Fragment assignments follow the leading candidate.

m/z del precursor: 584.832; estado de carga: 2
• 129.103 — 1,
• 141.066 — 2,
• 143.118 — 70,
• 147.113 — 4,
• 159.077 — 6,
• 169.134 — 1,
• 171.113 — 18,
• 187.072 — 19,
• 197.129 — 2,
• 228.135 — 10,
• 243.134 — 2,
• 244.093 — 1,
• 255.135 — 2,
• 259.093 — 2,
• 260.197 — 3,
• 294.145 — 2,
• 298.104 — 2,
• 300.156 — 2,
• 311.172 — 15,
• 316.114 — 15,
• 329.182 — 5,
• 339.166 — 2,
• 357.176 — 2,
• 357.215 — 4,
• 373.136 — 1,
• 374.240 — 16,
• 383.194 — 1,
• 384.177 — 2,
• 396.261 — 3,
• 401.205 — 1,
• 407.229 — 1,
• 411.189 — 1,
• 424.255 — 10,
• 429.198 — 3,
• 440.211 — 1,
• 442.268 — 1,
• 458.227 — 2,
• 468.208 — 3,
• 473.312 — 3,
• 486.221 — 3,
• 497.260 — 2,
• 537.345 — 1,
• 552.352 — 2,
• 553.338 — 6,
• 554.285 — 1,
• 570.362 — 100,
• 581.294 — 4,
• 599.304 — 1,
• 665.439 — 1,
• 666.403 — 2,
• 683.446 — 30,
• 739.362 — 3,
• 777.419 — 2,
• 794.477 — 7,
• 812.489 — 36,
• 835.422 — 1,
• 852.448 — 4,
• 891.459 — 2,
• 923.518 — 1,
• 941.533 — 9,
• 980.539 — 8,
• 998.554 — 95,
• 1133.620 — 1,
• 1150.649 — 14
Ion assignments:
y1 +K	147.113
y2 +L	260.197
y3 +N	374.240
y4 +V	473.312
y5 +P	570.362
y6 +L	683.446
y7 +E	812.489
y8 +E	941.533
y9 +G	998.554
b2 +GI	171.113
b3 +G	228.135
b4 +E	357.176
b5 +E	486.221
b6 +L	599.304
y1-18	129.103
y3-17	357.215
y5-17	553.338
y7-18	794.477
y8-18	923.518
y9-18	980.539
b4-18	339.166
b5-18	468.208
b6-18	581.294
b8-18	777.419
b9-18	891.459
a2	143.118
a4	329.182
a5	458.227
GE-28 internal	159.077
PV-28 internal	169.134
GE internal	187.072
PV internal	197.129
EL internal	243.134
EE internal	259.093
GEE-18 internal	298.104
IGE internal	300.156
PVN internal	311.172
GEE internal	316.114
LPVN internal	424.255
IGEE internal	429.198
Match: GIGEELPVNLK (99%)
Mods: none
Formula: C52H89N13O17
Theoretical neutral mass: 1167.6499 Da
Bond coverage: 9 of 10
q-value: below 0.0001
Neutral mass: 1167.649 Da

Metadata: Species listed for the study: Spodoptera frugiperda and Trichoplusia ni. Experimental condition: strain: High Five; material: cells; extract: tryptic peptides, high pH reversed-phase prefractionated; method: MaxQuant Andromeda peak list, HCD FTMS. Proteins were digested with trypsin. The peak lists were processed by MaxQuant, which moves fragments of known charge to their 1+ m/z.